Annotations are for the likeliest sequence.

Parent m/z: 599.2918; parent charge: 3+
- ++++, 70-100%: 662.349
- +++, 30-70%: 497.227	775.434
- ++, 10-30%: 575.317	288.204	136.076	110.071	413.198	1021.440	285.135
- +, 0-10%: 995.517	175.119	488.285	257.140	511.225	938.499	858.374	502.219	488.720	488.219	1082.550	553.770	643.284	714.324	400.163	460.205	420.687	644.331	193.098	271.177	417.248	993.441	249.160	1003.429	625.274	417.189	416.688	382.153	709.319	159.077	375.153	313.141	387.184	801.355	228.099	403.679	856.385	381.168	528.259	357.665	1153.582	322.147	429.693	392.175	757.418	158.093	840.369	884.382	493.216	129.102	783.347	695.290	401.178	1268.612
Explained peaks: immonium H = 110.071 | immonium Y = 136.076 | y1-NH3 = 158.093 | AS internal = 159.077 | y1 = 175.119 | a2 = 257.140 | y2-NH3 = 271.177 | b2 = 285.135 | y2 = 288.204 | b5-H2O^2 = 313.141 | b5^2 = 322.147 | b6^2 = 357.665 | SSAE internal = 375.153 | b3-H2O = 382.153 | b7-H2O^2 = 392.175 | b3 = 400.163 | b7^2 = 401.178 | y3 = 417.248 | b8-H2O^2 = 420.687 | b8^2 = 429.693 | y4 = 488.285 | b9-H2O^2 = 502.219 | b9^2 = 511.225 | b4 = 528.259 | y5 = 575.317 | b5-H2O = 625.274 | b5 = 643.284 | y6 = 662.349 | b6 = 714.324 | y7-H2O = 757.418 | y7 = 775.434 | b7-H2O = 783.347 | b7 = 801.355 | b8-H2O = 840.369 | b8 = 858.374 | y8 = 938.499 | a9 = 993.441 | y9 = 995.517 | b9-H2O = 1003.429 | b9 = 1021.440 | y10 = 1082.550 | y11 = 1153.582 | y12 = 1268.612
Proposed sequence: HFDKDASGYISSAELR
Confidence in the match: 0.99
Modifications: none
Matched intensity: 78%
Cleavages seen: 14 of 15
From protein: Myosin-2 essential light chain (Mlc-c, P54357)
Protein positions: 91-106
Species: Drosophila melanogaster
Measured neutral mass: 1794.854 Da
Order taken from the database: H1-F2

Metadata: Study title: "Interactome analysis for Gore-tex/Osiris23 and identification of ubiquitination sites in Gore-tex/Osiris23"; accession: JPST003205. The analysed material came from Drosophila melanogaster. Sample details: strain: Schneider 2 (S2) cells; material: cultured cells; medium: Sf-900II serum-free medium. Protein digestion was performed with trypsin.